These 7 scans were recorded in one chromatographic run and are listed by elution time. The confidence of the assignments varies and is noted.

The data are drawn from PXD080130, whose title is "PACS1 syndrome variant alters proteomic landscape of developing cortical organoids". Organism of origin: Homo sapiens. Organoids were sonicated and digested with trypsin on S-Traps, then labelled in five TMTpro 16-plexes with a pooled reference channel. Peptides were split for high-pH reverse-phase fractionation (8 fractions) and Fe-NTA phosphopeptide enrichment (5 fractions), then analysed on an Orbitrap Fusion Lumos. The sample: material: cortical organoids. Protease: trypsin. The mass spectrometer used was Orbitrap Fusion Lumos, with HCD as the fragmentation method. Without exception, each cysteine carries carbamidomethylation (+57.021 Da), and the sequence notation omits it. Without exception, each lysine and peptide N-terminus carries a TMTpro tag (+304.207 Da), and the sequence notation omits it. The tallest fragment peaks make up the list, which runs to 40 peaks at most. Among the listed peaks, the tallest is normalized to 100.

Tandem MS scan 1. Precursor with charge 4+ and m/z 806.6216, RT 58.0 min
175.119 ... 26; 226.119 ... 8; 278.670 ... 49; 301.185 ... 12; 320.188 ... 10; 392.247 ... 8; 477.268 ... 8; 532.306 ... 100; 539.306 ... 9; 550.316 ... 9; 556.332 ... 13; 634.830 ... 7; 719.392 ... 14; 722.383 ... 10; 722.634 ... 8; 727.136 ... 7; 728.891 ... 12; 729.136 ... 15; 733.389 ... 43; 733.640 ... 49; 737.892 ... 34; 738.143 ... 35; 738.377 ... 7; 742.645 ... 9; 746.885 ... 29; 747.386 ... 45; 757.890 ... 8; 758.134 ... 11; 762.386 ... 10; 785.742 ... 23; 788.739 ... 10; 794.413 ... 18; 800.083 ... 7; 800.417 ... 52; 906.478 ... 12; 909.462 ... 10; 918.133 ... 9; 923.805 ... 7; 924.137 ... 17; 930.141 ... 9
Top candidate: SGT[Phospho]PPRQGSITS[Phospho]PQANEQSVT[Phospho]PQRR
Conf.: possible
Runners-up: SGTPPRQGS[Phospho]ITS[Phospho]PQANEQSVT[Phospho]PQRR, unlikely; SGTPPRQGSIT[Phospho]S[Phospho]PQANEQSVT[Phospho]PQRR, unlikely; SGT[Phospho]PPRQGS[Phospho]ITSPQANEQSVT[Phospho]PQRR, unlikely
Same sequence; the site is what is uncertain.
Fragment matches under the best match:
175.119 ... 26 (y1); 226.119 ... 8 (unknown); 278.670 ... 49 (y4(2+)); 301.185 ... 12 (unknown); 320.188 ... 10 (y5-98(2+)); 392.247 ... 8 (b1); 477.268 ... 8 (y8-98(2+)); 532.306 ... 100 (b3-98); 539.306 ... 9 (y4-17); 550.316 ... 9 (unknown); 556.332 ... 13 (y4); 634.830 ... 7 (unknown); 719.392 ... 14 (unknown); 722.383 ... 10 (unknown); 722.634 ... 8 (unknown); 727.136 ... 7 (unknown); 728.891 ... 12 (unknown); 729.136 ... 15 (unknown); 733.389 ... 43 (unknown); 733.640 ... 49 (unknown); 737.892 ... 34 (unknown); 738.143 ... 35 (unknown); 738.377 ... 7 (unknown); 742.645 ... 9 (unknown); 746.885 ... 29 (y13-98(2+)); 747.386 ... 45 (y13-98(2+) iso1); 757.890 ... 8 (unknown); 758.134 ... 11 (unknown); 762.386 ... 10 (unknown); 785.742 ... 23 (unknown); 788.739 ... 10 (unknown); 794.413 ... 18 (unknown); 800.083 ... 7 (unknown); 800.417 ... 52 (unknown); 906.478 ... 12 (unknown); 909.462 ... 10 (unknown); 918.133 ... 9 (unknown); 923.805 ... 7 (unknown); 924.137 ... 17 (unknown); 930.141 ... 9 (unknown)

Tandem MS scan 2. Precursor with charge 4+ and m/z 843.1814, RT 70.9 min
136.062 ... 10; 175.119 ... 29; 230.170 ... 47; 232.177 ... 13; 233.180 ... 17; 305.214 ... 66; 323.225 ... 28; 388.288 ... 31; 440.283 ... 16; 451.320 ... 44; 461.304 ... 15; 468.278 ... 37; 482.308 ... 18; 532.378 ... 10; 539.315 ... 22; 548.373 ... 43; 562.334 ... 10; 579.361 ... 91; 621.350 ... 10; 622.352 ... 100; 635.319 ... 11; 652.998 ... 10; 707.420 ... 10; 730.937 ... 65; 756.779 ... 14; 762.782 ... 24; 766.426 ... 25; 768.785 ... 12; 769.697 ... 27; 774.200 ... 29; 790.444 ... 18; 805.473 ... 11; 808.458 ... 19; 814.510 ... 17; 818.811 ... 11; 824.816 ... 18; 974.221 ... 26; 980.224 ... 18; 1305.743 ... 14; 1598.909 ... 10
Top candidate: YAT[Phospho]PAPS[Phospho]AKSS[Phospho]PSKHQPPPIR
Conf.: possible
Runners-up: YAT[Phospho]PAPSAKS[Phospho]S[Phospho]PSKHQPPPIR, unlikely; YAT[Phospho]PAPS[Phospho]AKS[Phospho]SPSKHQPPPIR, unlikely
Same sequence; the site is what is uncertain.
Fragment matches under the best match:
136.062 ... 10 (unknown); 175.119 ... 29 (y1); 230.170 ... 47 (unknown); 232.177 ... 13 (unknown); 233.180 ... 17 (unknown); 305.214 ... 66 (whole tag); 323.225 ... 28 (unknown); 388.288 ... 31 (unknown); 440.283 ... 16 (a1); 451.320 ... 44 (unknown); 461.304 ... 15 (unknown); 468.278 ... 37 (b1); 482.308 ... 18 (y4); 532.378 ... 10 (unknown); 539.315 ... 22 (b2); 548.373 ... 43 (unknown); 562.334 ... 10 (y5-17); 579.361 ... 91 (y5); 621.350 ... 10 (unknown); 622.352 ... 100 (b3-98); 635.319 ... 11 (unknown); 652.998 ... 10 (unknown); 707.420 ... 10 (y6); 730.937 ... 65 (y10(2+)); 756.779 ... 14 (unknown); 762.782 ... 24 (unknown); 766.426 ... 25 (unknown); 768.785 ... 12 (unknown); 769.697 ... 27 (unknown); 774.200 ... 29 (unknown); 790.444 ... 18 (b5-98); 805.473 ... 11 (unknown); 808.458 ... 19 (unknown); 814.510 ... 17 (unknown); 818.811 ... 11 (unknown); 824.816 ... 18 (unknown); 974.221 ... 26 (unknown); 980.224 ... 18 (unknown); 1305.743 ... 14 (unknown); 1598.909 ... 10 (unknown)

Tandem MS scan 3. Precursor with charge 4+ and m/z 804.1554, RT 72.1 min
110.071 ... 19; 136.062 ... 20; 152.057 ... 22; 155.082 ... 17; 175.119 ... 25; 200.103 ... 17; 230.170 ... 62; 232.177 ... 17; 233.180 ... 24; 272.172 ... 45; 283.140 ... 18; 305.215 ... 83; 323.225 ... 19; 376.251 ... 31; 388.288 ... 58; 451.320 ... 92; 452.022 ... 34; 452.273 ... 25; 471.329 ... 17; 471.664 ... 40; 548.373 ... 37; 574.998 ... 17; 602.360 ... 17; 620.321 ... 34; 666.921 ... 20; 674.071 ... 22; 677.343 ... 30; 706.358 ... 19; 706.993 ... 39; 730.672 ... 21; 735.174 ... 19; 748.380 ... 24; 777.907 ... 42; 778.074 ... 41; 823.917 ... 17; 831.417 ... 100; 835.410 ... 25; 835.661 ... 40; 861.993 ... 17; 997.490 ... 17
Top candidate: AEDGAT[Phospho]PS[Phospho]PSNET[Phospho]PKKK
Conf.: possible
Runners-up: AEDGAT[Phospho]PS[Phospho]PS[Phospho]NETPKKK, unlikely; AEDGAT[Phospho]PSPS[Phospho]NET[Phospho]PKKK, unlikely
Same sequence; the site is what is uncertain.
Fragment matches under the best match:
110.071 ... 19 (unknown); 136.062 ... 20 (unknown); 152.057 ... 22 (unknown); 155.082 ... 17 (unknown); 175.119 ... 25 (unknown); 200.103 ... 17 (unknown); 230.170 ... 62 (unknown); 232.177 ... 17 (unknown); 233.180 ... 24 (unknown); 272.172 ... 45 (unknown); 283.140 ... 18 (unknown); 305.215 ... 83 (whole tag); 323.225 ... 19 (unknown); 376.251 ... 31 (b1); 388.288 ... 58 (unknown); 451.320 ... 92 (y1); 452.022 ... 34 (unknown); 452.273 ... 25 (unknown); 471.329 ... 17 (unknown); 471.664 ... 40 (y4(3+)); 548.373 ... 37 (unknown); 574.998 ... 17 (unknown); 602.360 ... 17 (unknown); 620.321 ... 34 (b3); 666.921 ... 20 (unknown); 674.071 ... 22 (unknown); 677.343 ... 30 (b4); 706.358 ... 19 (unknown); 706.993 ... 39 (y4(2+)); 730.672 ... 21 (unknown); 735.174 ... 19 (unknown); 748.380 ... 24 (b5); 777.907 ... 42 (unknown); 778.074 ... 41 (unknown); 823.917 ... 17 (unknown); 831.417 ... 100 (b6-98); 835.410 ... 25 (unknown); 835.661 ... 40 (unknown); 861.993 ... 17 (unknown); 997.490 ... 17 (unknown)

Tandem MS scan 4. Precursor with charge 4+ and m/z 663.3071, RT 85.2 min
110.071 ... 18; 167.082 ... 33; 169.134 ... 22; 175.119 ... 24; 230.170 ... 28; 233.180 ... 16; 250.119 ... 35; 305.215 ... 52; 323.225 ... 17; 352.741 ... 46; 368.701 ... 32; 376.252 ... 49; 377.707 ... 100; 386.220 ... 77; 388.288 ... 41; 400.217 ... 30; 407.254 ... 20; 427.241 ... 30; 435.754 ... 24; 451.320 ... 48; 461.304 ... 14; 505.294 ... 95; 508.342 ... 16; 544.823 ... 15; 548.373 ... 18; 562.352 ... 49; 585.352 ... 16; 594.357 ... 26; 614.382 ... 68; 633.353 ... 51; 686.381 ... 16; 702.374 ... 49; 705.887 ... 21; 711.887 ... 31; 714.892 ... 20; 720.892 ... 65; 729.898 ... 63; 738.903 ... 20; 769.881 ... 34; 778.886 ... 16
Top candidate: AEQS[Phospho]PVSS[Phospho]DVEVSS[Phospho]PKR
Conf.: unlikely
Runners-up: AEQS[Phospho]PVS[Phospho]SDVEVSS[Phospho]PKR, unlikely; AEQS[Phospho]PVSS[Phospho]DVEVS[Phospho]SPKR, unlikely; AEQS[Phospho]PVS[Phospho]SDVEVS[Phospho]SPKR, unlikely
Same sequence; the site is what is uncertain.
Fragment matches under the best match:
110.071 ... 18 (unknown); 167.082 ... 33 (unknown); 169.134 ... 22 (unknown); 175.119 ... 24 (y1); 230.170 ... 28 (unknown); 233.180 ... 16 (unknown); 250.119 ... 35 (unknown); 305.215 ... 52 (whole tag); 323.225 ... 17 (unknown); 352.741 ... 46 (y3(2+)); 368.701 ... 32 (unknown); 376.252 ... 49 (b1); 377.707 ... 100 (unknown); 386.220 ... 77 (unknown); 388.288 ... 41 (unknown); 400.217 ... 30 (unknown); 407.254 ... 20 (unknown); 427.241 ... 30 (unknown); 435.754 ... 24 (unknown); 451.320 ... 48 (unknown); 461.304 ... 14 (unknown); 505.294 ... 95 (b2); 508.342 ... 16 (unknown); 544.823 ... 15 (y7-98(2+)); 548.373 ... 18 (unknown); 562.352 ... 49 (unknown); 585.352 ... 16 (unknown); 594.357 ... 26 (y8-98(2+)); 614.382 ... 68 (unknown); 633.353 ... 51 (b3); 686.381 ... 16 (unknown); 702.374 ... 49 (b4-98); 705.887 ... 21 (unknown); 711.887 ... 31 (unknown); 714.892 ... 20 (unknown); 720.892 ... 65 (unknown); 729.898 ... 63 (unknown); 738.903 ... 20 (unknown); 769.881 ... 34 (unknown); 778.886 ... 16 (y11-98(2+))

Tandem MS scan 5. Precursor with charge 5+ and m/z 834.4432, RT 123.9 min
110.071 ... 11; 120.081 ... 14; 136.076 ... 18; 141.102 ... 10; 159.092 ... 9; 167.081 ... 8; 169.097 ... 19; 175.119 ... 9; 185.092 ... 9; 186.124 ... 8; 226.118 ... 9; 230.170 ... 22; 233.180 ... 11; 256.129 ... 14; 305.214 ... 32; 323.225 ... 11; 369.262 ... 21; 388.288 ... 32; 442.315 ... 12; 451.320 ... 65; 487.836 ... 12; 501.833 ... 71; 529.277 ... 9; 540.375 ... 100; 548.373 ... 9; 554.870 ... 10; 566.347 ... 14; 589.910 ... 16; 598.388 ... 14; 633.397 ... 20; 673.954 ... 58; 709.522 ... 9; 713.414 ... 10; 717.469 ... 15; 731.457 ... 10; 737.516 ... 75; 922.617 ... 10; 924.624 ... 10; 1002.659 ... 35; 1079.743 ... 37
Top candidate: KPPAPPS[Phospho]PVQSQS[Phospho]PS[Phospho]TNWSPAVPVKK
Conf.: unlikely
Runners-up: KPPAPPS[Phospho]PVQSQS[Phospho]PST[Phospho]NWSPAVPVKK, unlikely; KPPAPPS[Phospho]PVQS[Phospho]QS[Phospho]PSTNWSPAVPVKK, unlikely; KPPAPPS[Phospho]PVQS[Phospho]QSPS[Phospho]TNWSPAVPVKK, unlikely
Same sequence; the site is what is uncertain.
Fragment matches under the best match:
110.071 ... 11 (unknown); 120.081 ... 14 (unknown); 136.076 ... 18 (unknown); 141.102 ... 10 (PA-28 internal); 159.092 ... 9 (Imm-W); 167.081 ... 8 (SP-18 internal); 169.097 ... 19 (PA internal); 175.119 ... 9 (unknown); 185.092 ... 9 (SP internal); 186.124 ... 8 (unknown); 226.118 ... 9 (unknown); 230.170 ... 22 (unknown); 233.180 ... 11 (unknown); 256.129 ... 14 (SPA internal); 305.214 ... 32 (whole tag); 323.225 ... 11 (unknown); 369.262 ... 21 (b1(2+)); 388.288 ... 32 (unknown); 442.315 ... 12 (y2(2+)); 451.320 ... 65 (y1); 487.836 ... 12 (unknown); 501.833 ... 71 (b4(2+)); 529.277 ... 9 (unknown); 540.375 ... 100 (y4(2+)); 548.373 ... 9 (unknown); 554.870 ... 10 (unknown); 566.347 ... 14 (unknown); 589.910 ... 16 (y5(2+)); 598.388 ... 14 (unknown); 633.397 ... 20 (b7-98(2+)); 673.954 ... 58 (y7(2+)); 709.522 ... 9 (a1); 713.414 ... 10 (unknown); 717.469 ... 15 (y8(2+)); 731.457 ... 10 (b9-98(2+)); 737.516 ... 75 (b1); 922.617 ... 10 (unknown); 924.624 ... 10 (unknown); 1002.659 ... 35 (b4); 1079.743 ... 37 (y4)

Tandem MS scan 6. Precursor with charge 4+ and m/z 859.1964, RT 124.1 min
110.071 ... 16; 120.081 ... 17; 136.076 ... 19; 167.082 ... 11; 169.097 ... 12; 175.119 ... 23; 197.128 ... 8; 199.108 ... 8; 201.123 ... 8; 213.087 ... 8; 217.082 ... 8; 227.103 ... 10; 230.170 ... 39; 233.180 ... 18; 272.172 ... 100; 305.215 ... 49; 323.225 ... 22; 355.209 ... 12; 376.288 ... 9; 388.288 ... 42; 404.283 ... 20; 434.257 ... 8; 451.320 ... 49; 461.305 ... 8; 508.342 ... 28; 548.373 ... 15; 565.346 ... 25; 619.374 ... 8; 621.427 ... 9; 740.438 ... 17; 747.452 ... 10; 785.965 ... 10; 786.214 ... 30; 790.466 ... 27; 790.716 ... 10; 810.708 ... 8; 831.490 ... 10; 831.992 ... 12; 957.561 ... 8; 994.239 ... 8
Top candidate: VQSLEGEKLS[Phospho]PKSDIS[Phospho]PLT[Phospho]PR
Conf.: likely
Runners-up: VQSLEGEKLS[Phospho]PKS[Phospho]DISPLT[Phospho]PR, unlikely; VQSLEGEKLSPKS[Phospho]DIS[Phospho]PLT[Phospho]PR, unlikely
Same sequence; the site is what is uncertain.
Fragment matches under the best match:
110.071 ... 16 (unknown); 120.081 ... 17 (unknown); 136.076 ... 19 (unknown); 167.082 ... 11 (unknown); 169.097 ... 12 (unknown); 175.119 ... 23 (y1); 197.128 ... 8 (unknown); 199.108 ... 8 (unknown); 201.123 ... 8 (unknown); 213.087 ... 8 (unknown); 217.082 ... 8 (unknown); 227.103 ... 10 (unknown); 230.170 ... 39 (unknown); 233.180 ... 18 (unknown); 272.172 ... 100 (y2); 305.215 ... 49 (whole tag); 323.225 ... 22 (unknown); 355.209 ... 12 (y3-98); 376.288 ... 9 (a1); 388.288 ... 42 (unknown); 404.283 ... 20 (b1); 434.257 ... 8 (unknown); 451.320 ... 49 (unknown); 461.305 ... 8 (unknown); 508.342 ... 28 (unknown); 548.373 ... 15 (unknown); 565.346 ... 25 (y5-98); 619.374 ... 8 (b3); 621.427 ... 9 (unknown); 740.438 ... 17 (b8(2+)); 747.452 ... 10 (unknown); 785.965 ... 10 (unknown); 786.214 ... 30 (unknown); 790.466 ... 27 (unknown); 790.716 ... 10 (unknown); 810.708 ... 8 (unknown); 831.490 ... 10 (b10-98(2+)); 831.992 ... 12 (b10-98(2+) iso1); 957.561 ... 8 (unknown); 994.239 ... 8 (unknown)

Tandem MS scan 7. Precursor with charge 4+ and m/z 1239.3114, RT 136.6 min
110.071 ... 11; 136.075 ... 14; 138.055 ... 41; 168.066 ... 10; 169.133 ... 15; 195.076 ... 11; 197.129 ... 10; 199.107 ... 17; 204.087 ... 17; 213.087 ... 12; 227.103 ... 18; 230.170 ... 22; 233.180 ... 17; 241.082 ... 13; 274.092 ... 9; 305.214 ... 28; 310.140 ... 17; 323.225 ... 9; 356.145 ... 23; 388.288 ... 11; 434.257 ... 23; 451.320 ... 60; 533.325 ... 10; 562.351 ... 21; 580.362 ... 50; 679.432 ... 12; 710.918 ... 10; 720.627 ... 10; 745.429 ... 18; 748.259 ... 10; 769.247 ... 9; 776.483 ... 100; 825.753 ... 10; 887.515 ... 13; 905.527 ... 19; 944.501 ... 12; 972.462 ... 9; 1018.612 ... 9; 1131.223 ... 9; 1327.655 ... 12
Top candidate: EVTKGPAES[Phospho]PDEGITT[Phospho]TEGEGECEQT[Phospho]PEELEPVEK
Conf.: unlikely
Runners-up: EVTKGPAES[Phospho]PDEGITTT[Phospho]EGEGECEQT[Phospho]PEELEPVEK, unlikely; EVTKGPAES[Phospho]PDEGIT[Phospho]TTEGEGECEQT[Phospho]PEELEPVEK, unlikely
Same sequence; the site is what is uncertain.
Fragment matches under the best match:
110.071 ... 11 (unknown); 136.075 ... 14 (unknown); 138.055 ... 41 (unknown); 168.066 ... 10 (unknown); 169.133 ... 15 (PV-28 internal); 195.076 ... 11 (unknown); 197.129 ... 10 (PV internal); 199.107 ... 17 (PE-28 internal); 204.087 ... 17 (unknown); 213.087 ... 12 (PD internal); 227.103 ... 18 (PE internal); 230.170 ... 22 (unknown); 233.180 ... 17 (unknown); 241.082 ... 13 (unknown); 274.092 ... 9 (unknown); 305.214 ... 28 (whole tag); 310.140 ... 17 (unknown); 323.225 ... 9 (unknown); 356.145 ... 23 (PEE internal); 388.288 ... 11 (unknown); 434.257 ... 23 (b1); 451.320 ... 60 (y1); 533.325 ... 10 (b2); 562.351 ... 21 (b5(2+)); 580.362 ... 50 (y2); 679.432 ... 12 (y3); 710.918 ... 10 (b8(2+)); 720.627 ... 10 (unknown); 745.429 ... 18 (b9-98(2+)); 748.259 ... 10 (unknown); 769.247 ... 9 (unknown); 776.483 ... 100 (y4); 825.753 ... 10 (unknown); 887.515 ... 13 (y5-18); 905.527 ... 19 (y5); 944.501 ... 12 (b13-98(2+)); 972.462 ... 9 (unknown); 1018.612 ... 9 (y6); 1131.223 ... 9 (unknown); 1327.655 ... 12 (unknown)